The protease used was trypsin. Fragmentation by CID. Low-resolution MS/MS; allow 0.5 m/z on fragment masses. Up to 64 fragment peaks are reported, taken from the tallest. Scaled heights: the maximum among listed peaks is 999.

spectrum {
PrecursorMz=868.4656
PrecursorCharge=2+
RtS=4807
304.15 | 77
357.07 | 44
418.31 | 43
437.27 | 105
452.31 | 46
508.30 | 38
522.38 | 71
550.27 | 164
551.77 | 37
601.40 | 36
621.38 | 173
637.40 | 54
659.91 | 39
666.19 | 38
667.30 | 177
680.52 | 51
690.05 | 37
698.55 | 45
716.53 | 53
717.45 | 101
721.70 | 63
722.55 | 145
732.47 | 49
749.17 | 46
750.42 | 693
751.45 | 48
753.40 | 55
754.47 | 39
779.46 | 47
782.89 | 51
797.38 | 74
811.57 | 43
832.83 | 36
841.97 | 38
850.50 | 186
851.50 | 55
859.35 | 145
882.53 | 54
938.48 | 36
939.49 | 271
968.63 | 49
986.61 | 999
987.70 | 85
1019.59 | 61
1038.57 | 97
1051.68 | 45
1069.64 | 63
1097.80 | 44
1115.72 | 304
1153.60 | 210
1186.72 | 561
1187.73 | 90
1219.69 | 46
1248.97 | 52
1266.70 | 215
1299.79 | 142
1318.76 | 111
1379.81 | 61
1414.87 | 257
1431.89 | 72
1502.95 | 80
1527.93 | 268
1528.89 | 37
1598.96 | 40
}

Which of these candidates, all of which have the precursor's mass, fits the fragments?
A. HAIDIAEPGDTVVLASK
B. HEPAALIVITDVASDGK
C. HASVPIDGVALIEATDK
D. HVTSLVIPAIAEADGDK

Final answer: A, HAIDIAEPGDTVVLASK. Matches (b and y ions) = 22 for A, 3 for B, 3 for C and 6 for D.

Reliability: high
Peaks accounted for:
- y10, 986.61
- b7, 750.42
- y12, 1186.72
- y11, 1115.72
- y15, 1527.93
- y14, 1414.87
- b6, 621.38
- b5, 550.27
- a7, 722.55
- prec-H2O 2+, 859.35
- y13, 1299.79
- b13, 1318.76
- b4, 437.27
- y7, 717.45
- y12 iso1, 1187.73
- y10 iso1, 987.70
- b15, 1502.95
- b3-H2O, 304.15
- b14, 1431.89
- a5, 522.38
- b10, 1019.59
- b7-H2O, 732.47
- y10-H2O, 968.63
- b7 iso1, 751.45
- b12, 1219.69
- y11-H2O, 1097.80
- y4, 418.31
- y16, 1598.96
- y15 iso1, 1528.89